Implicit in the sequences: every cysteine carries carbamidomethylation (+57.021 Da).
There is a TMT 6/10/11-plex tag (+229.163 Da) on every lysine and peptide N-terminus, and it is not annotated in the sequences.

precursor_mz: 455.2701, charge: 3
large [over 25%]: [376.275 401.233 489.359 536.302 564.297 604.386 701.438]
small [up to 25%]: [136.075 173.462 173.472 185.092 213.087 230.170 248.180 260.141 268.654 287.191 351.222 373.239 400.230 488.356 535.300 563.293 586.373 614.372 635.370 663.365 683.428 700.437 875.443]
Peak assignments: 376.275 (y1 +K); 489.359 (y2 +I); 604.386 (y3 +D); 701.438 (y4 +P); 351.222 (y4++); 287.191 (b1 +G); 401.233 (b2 +N); 564.297 (b3 +Y); 663.365 (b4 +V); 875.443 (b6 +PD); 586.373 (y3-H2O); 683.428 (y4-H2O); 373.239 (a2); 536.302 (a3); 635.370 (a4); 185.092 (internal PD-CO); 213.087 (internal PD); 136.075 (immonium Y); 230.170 (cleaved tag)
Likeliest peptide: GNYVPDIK
Probability: 99%
Mods: only the fixed ones | Molecular formula: C57[13C]8H104N12[15N]2O17 | Bonds covered: 7 of 7 | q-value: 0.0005 | Protein match: Pyruvate dehydrogenase complex protein X component, mitochondrial (CTHT_0025050, G0S5Q0) | Location: 353-360 | Taxon: Chaetomium thermophilum | Precursor neutral mass: 1362.788 Da

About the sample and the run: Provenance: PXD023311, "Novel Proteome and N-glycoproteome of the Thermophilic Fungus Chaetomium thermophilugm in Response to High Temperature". The sample under study is from Thermochaetoides thermophila. Recorded for this sample: strain: CGMCC 3.17990; material: mycelium; medium: CCM medium; time: 3 days growth; temperature: 30, 50 and 55 °C mixed in one TMT set; fraction: 6. Digestion of the proteins employed trypsin. Fragment spectra were generated by HCD and measured on Q Exactive Plus.